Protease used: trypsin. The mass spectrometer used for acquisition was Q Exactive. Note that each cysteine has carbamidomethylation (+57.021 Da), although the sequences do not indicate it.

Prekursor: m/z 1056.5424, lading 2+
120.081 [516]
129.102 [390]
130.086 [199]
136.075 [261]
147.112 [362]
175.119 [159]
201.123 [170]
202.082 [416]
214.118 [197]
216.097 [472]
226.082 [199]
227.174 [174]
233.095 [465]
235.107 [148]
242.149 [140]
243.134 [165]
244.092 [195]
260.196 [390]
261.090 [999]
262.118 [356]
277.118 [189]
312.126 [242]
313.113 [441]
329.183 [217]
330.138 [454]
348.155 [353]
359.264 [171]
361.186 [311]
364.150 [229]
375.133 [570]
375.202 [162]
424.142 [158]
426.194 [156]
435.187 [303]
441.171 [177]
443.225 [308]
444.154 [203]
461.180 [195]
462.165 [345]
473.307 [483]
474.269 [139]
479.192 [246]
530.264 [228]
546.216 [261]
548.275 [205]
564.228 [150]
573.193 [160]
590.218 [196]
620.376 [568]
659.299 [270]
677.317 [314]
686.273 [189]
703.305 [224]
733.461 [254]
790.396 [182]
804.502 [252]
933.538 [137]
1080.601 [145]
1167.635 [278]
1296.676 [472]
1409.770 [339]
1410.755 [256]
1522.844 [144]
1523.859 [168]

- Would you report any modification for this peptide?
  No, none.

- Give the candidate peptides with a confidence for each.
  1. MENSQLIESFEALFNVIK (confidence 0.99)

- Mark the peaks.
  261.090 b2 | 375.133 b3 | 620.376 y5 | 120.081 imm F | 473.307 y4 | 1296.676 y11 | 216.097 internal SQ | 233.095 a2 | 330.138 internal NSQ | 202.082 internal NS | 260.196 y2 | 129.102 y1-H2O | 147.112 y1 | 262.118 internal FN | 348.155 internal FEA | 462.165 b4 | 1409.770 y12 | 361.186 internal FNV | 443.225 internal NSQL | 435.187 internal SFEA | 1167.635 y10 | 733.461 y6 | 804.502 y7 | 364.150 internal ESF | 703.305 b6 | 329.183 internal SQL | 444.154 b4-H2O | 130.086 y1-NH3 | 226.082 internal EN-H2O | 214.118 internal NV | 590.218 b5 | 244.092 internal EN | 277.118 internal FE | 686.273 b6-NH3 | 227.174 internal LI | 359.264 y3 | 1523.859 y13 13C | 243.134 internal IE | 375.202 internal LFN | 573.193 b5-NH3 | 235.107 internal SF | 1080.601 y9 | 1522.844 y13 | 242.149 internal QL | 474.269 internal LFNV | 933.538 y8

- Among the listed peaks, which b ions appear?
  b2, b3, b4, b5 and b6.

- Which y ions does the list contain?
  y1, y2, y3, y4, y5, y6, y7, y8, y9, y10, y11, y12 and y13.

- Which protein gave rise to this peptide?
  MazG family protein (TDE_2286, Q73KD2), residues 1 to 18.